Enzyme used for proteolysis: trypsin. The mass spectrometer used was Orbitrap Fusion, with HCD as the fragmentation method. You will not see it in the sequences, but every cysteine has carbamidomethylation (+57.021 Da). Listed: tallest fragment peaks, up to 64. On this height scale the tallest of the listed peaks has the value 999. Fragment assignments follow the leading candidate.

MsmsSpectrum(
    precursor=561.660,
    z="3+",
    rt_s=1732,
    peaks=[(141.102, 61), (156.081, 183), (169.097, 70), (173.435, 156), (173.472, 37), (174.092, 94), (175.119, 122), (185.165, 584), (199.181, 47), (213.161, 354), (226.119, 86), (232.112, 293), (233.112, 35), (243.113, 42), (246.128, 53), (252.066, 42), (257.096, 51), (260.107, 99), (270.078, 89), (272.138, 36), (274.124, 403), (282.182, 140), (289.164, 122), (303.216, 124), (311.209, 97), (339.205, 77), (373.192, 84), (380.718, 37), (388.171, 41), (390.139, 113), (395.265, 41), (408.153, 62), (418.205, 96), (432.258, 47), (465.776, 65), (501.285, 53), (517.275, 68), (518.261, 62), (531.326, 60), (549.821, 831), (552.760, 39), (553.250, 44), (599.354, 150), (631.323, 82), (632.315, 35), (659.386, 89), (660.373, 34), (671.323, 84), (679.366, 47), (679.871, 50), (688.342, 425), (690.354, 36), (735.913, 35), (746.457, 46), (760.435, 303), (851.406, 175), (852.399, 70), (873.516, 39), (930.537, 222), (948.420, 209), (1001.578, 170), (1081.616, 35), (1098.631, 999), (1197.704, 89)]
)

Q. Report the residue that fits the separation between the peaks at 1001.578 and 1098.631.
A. The observed gap, 97.053, agrees with the residue mass of proline (P), 97.053.

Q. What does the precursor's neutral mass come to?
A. Using (m/z − 1.00728) × 3, the mass is 1681.958 Da.

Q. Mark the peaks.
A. 175.12 y1 +R, 303.22 y2 +K, 432.26 y3 +E, 531.33 y4 +V, 659.39 y5 +Q, 760.44 y6 +T, 380.72 y6²⁺, 873.52 y7 +I, 930.54 y8 +G, 465.78 y8²⁺, 1001.58 y9 +A, 1098.63 y10 +P, 549.82 y10²⁺, 1197.70 y11 +V, 599.35 y11²⁺, 679.37 y12²⁺ +C, 735.91 y13²⁺ +I, 213.16 b2 +VI, 1081.62 y10-NH3, 185.17 a2, 141.10 internal-PA-CO, 169.10 internal-PA, 226.12 internal-PAG, 232.11 internal-CV-CO, 246.13 internal-IC-CO, 260.11 internal-CV, 274.12 internal-IC, 339.21 internal-PAGI, 373.19 internal-ICV, 679.87 y12²⁺ M+1

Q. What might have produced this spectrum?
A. VIICVPAGITQVEKR
Est. probability: 0.99

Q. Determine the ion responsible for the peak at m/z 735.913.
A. m/z 735.913 is identified as y13²⁺, representing the last 13 residues (ICVPAGITQVEKR), charge 2+.

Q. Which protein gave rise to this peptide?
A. Cell shape-determining protein MreB (ppx, D5RDX3), residues 114 to 128.

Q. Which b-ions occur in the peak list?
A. b2.